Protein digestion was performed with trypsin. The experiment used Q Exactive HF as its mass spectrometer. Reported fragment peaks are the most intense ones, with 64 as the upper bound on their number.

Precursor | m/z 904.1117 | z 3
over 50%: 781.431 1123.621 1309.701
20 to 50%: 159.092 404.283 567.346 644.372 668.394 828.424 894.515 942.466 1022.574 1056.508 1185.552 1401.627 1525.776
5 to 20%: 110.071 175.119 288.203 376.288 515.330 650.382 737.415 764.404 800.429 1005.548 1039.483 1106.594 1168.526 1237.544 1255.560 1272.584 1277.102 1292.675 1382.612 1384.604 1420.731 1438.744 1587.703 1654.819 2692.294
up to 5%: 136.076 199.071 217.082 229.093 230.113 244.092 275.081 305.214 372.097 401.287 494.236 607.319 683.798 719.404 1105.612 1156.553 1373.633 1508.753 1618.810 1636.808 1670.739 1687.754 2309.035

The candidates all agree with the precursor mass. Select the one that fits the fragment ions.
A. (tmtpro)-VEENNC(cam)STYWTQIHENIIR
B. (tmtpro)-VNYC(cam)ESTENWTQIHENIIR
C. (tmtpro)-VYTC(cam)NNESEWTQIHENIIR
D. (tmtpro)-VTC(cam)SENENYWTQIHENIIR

Select C ((tmtpro)-VYTC(cam)NNESEWTQIHENIIR). Matched ions (b and y): 13 for A, 13 for B, 23 for C and 13 for D.

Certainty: near certain
Ions assigned: 175.119 -> y1, 288.203 -> y2, 401.287 -> y3, 515.330 -> y4, 644.372 -> y5, 781.431 -> y6, 894.515 -> y7, 1022.574 -> y8, 1123.621 -> y9, 1309.701 -> y10, 1438.744 -> y11, 1525.776 -> y12, 1654.819 -> y13, 404.283 -> b1, 567.346 -> b2, 668.394 -> b3, 828.424 -> b4, 942.466 -> b5, 1056.508 -> b6, 1185.552 -> b7, 1272.584 -> b8, 1401.627 -> b9, 1587.703 -> b10, 764.404 -> y6-NH3, 1005.548 -> y8-NH3, 1105.612 -> y9-H2O, 1106.594 -> y9-NH3, 1292.675 -> y10-NH3, 1420.731 -> y11-H2O, 1508.753 -> y12-NH3, 1636.808 -> y13-H2O, 650.382 -> b3-H2O, 1039.483 -> b6-NH3, 1168.526 -> b7-NH3, 1255.560 -> b8-NH3, 1384.604 -> b9-NH3, 1670.739 -> b11-H2O, 376.288 -> a1, 800.429 -> a4, 1373.633 -> a9, 199.071 -> internal ES-H2O, 217.082 -> internal ES, 229.093 -> internal NN, 230.113 -> internal TQ, 244.092 -> internal NE, 275.081 -> internal C(cam)N, 494.236 -> internal IHEN, 110.071 -> Imm-H, 136.076 -> Imm-Y, 159.092 -> Imm-W, 305.214 -> tag ion